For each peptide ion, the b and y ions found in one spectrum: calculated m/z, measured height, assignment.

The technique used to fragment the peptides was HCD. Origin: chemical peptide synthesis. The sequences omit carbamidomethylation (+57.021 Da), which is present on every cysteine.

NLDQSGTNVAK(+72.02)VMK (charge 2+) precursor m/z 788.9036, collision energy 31
147.113 267 y1
228.134 999 b2
278.153 352 y2
343.161 383 b3
377.222 307 y3
431.247 69 y7++
471.220 124 b4
481.771 1 y8++
510.281 3 y9++
558.252 71 b5
577.338 275 y4
615.273 15 b6
617.827 25 y11++
648.375 420 y5
716.321 18 b7
731.882 6 y13++
747.443 150 y6
830.364 18 b8
861.486 231 y7
929.432 27 b9
962.534 135 y8
1000.469 14 b10
1019.555 499 y9
1106.587 585 y10
1200.585 21 b11
1234.646 142 y11
1349.673 357 y12
1430.694 3 b13

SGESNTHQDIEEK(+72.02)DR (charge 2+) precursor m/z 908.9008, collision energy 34
175.119 999 y1
274.103 269 b3
290.146 159 y2
490.262 336 y3
619.305 347 y4
621.291 455 y9++
671.815 163 y10++
713.285 298 b7
748.347 418 y5
772.353 238 y12++
861.431 466 y6
956.370 227 b9
976.458 707 y7
1104.517 939 y8
1198.497 191 b11
1241.576 922 y9
1327.540 211 b12

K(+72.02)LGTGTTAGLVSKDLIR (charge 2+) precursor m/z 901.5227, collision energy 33
175.119 205 y1
288.203 79 y2
314.207 32 b2
371.229 999 b3
472.277 43 b4
529.298 18 b5
1431.817 352 y14

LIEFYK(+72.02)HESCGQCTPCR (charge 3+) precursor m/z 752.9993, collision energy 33
175.119 431 y1
227.175 999 b2
356.218 281 b3
1003.525 83 b7
1219.599 65 b9

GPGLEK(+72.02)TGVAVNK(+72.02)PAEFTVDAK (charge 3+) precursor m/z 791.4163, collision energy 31
147.113 61 y1
155.081 53 b2
212.103 55 b3
218.150 160 y2
267.150 2 y5++
325.187 58 b4
333.177 108 y3
405.206 3 y7++
406.711 2 b8++
432.245 66 y4
454.230 54 b5
456.245 33 b9++
489.251 244 y9++
491.764 13 b10++
533.293 103 y5
541.298 8 b11++
589.309 45 y10++
598.320 10 b12++
646.330 24 y11++
654.346 83 b6
680.361 142 y6
695.864 16 y12++
698.378 237 b13++
755.393 60 b7
809.404 107 y7
812.415 46 b8
880.441 108 y8
911.483 140 b9
920.478 4 b17++
977.494 999 y9
982.520 145 b10
1020.536 4 b19++
1081.589 90 b11
1177.610 101 y10
1195.632 77 b12
1291.653 85 y11
1390.721 12 y12
1395.748 20 b13
1461.758 3 y13
1692.880 3 b16

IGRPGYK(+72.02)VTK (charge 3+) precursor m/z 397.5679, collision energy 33
147.113 358 y1
164.111 6 b3++
171.113 9 b2
248.160 472 y2
274.176 6 y4++
327.214 46 b3
347.229 114 y3
422.737 25 b7++
432.745 110 y7++
481.288 42 b5
510.795 19 y8++
539.306 999 y9++
547.345 80 y4
644.352 42 b6
710.408 19 y5
767.430 40 y6
844.468 36 b7
864.483 194 y7

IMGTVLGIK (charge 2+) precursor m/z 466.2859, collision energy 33
147.113 338 y1
245.132 54 b2
260.197 70 y2
302.153 47 b3
317.218 266 y3
430.302 295 y4
529.371 55 y5
630.419 48 y6
687.440 999 y7
818.480 611 y8

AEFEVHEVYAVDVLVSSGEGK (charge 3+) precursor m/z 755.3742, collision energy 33
147.113 126 y1
201.087 235 b2
204.134 296 y2
333.177 89 y3
390.198 269 y4
477.198 66 b4
477.230 444 y5
552.753 183 b9++
564.262 999 y6
588.272 172 b10++
637.806 89 b11++
663.331 964 y7
695.320 126 b12++
713.325 135 b6
776.415 711 y8
842.368 436 b7
875.483 212 y9
941.436 602 b8
990.510 355 y10
1089.579 111 y11
1104.500 490 b9
1175.537 553 b10
1274.605 119 b11
1389.632 565 b12
1488.701 68 b13

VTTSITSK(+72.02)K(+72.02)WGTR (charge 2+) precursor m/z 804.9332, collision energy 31
175.119 145 y1
201.123 265 b2
276.167 97 y2
302.171 69 b3
333.188 329 y3
389.203 99 b4
460.253 20 y6++
502.287 17 b5
503.769 7 y7++
519.267 363 y4
554.293 43 y8++
603.335 11 b6
610.835 26 y9++
654.351 17 y10++
667.354 3 b11++
704.875 17 y11++
719.383 280 y5
755.399 9 y12++
890.483 11 b8
919.500 176 y6
1006.532 356 y7
1090.599 27 b9
1107.579 999 y8
1220.663 177 y9
1307.695 167 y10
1408.743 143 y11
1509.791 13 y12

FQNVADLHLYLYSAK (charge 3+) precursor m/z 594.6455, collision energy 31
147.113 340 y1
218.150 207 y2
276.134 594 b2
305.182 254 y3
390.177 152 b3
463.230 62 b8++
468.245 214 y4
489.246 137 b4
497.771 189 y8++
519.772 10 b9++
554.313 182 y9++
560.283 123 b5
581.329 111 y5
601.304 36 b10++
611.827 133 y10++
647.346 316 y11++
696.880 191 y12++
744.393 267 y6
753.901 999 y13++
857.477 475 y7
994.536 166 y8
1107.620 113 y9
1222.647 154 y10
1293.684 136 y11

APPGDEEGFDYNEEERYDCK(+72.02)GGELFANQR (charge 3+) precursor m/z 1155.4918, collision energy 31
169.097 999 b2
175.119 245 y1
266.150 115 b3
323.171 70 b4
438.198 69 b5
439.230 38 y7++
488.258 90 y4
567.241 99 b6
596.309 13 y10++
696.284 215 b7
733.838 76 y12++
748.410 25 y6
918.371 285 b16++
934.474 41 y8
991.496 200 y9
1057.417 94 b18++
1266.001 94 b21++
1294.511 76 b22++
1385.096 58 y22++
1600.163 32 y26++
1785.834 23 y14

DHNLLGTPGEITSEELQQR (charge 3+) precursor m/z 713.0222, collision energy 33
175.119 999 y1
253.093 149 b2
367.136 149 b3
431.236 148 y3
480.220 217 b4
645.320 243 y11++
668.331 220 b13++
673.363 186 y5
751.373 246 b7
802.405 212 y6
889.437 476 y7
990.485 411 y8
1034.490 397 b10
1289.633 116 y11

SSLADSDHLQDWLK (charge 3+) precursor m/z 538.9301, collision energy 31
147.113 541 y1
175.071 451 b2
260.197 197 y2
288.155 94 b3
359.193 38 b4
446.276 246 y3
470.256 205 y7++
527.769 54 y8++
561.303 122 y4
571.285 291 y9++
628.799 435 y10++
664.318 999 y11++
689.362 148 y5
720.859 185 y12++
764.376 56 y13++
802.446 82 y6
939.505 24 y7
1054.532 23 y8
1141.564 26 y9
1256.591 60 y10
1327.628 28 y11

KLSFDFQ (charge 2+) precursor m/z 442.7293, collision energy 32
147.076 999 y1
238.647 1 b4++
242.186 101 b2
294.145 155 y2
296.160 6 b5++
329.218 118 b3
409.172 24 y3
476.287 145 b4
556.240 2 y4
591.314 513 b5
643.272 7 y5
738.382 206 b6
756.356 3 y6